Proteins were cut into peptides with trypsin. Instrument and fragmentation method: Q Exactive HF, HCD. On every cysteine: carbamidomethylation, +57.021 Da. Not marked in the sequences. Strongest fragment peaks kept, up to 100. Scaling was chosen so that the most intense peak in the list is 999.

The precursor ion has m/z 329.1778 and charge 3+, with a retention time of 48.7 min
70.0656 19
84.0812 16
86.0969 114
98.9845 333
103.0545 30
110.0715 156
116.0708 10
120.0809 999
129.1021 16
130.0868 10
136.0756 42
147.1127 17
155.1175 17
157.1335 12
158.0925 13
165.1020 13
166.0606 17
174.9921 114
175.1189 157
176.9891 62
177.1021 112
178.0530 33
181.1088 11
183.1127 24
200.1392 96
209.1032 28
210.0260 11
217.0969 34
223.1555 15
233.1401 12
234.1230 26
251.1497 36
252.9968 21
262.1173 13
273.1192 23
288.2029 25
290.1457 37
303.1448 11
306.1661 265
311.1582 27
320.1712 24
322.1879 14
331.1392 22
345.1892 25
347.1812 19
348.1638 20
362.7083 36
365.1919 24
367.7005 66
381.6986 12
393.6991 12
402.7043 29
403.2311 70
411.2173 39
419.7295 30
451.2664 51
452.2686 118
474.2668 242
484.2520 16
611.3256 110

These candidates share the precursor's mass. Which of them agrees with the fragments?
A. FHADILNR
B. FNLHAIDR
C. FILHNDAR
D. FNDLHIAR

B; FNLHAIDR. In terms of matched b and y ions, the counts are 2 for A, 9 for B, 2 for C and 4 for D.

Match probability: 0.99
Annotation: 86.0969 -> L/I immonium; 110.0715 -> H immonium; 120.0809 -> F immonium; 158.0925 -> y1-NH3; 175.1189 -> y1; 181.1088 -> internal HA-CO; 209.1032 -> internal HA; 223.1555 -> internal LH-CO; 234.1230 -> a2; 251.1497 -> internal LH; 262.1173 -> b2; 273.1192 -> y2-NH3; 290.1457 -> y2; 306.1661 -> y5²⁺; 322.1879 -> internal LHA; 362.7083 -> y6²⁺; 365.1919 -> internal NLH; 403.2311 -> y3; 411.2173 -> y7-NH3²⁺; 419.7295 -> y7²⁺; 474.2668 -> y4; 611.3256 -> y5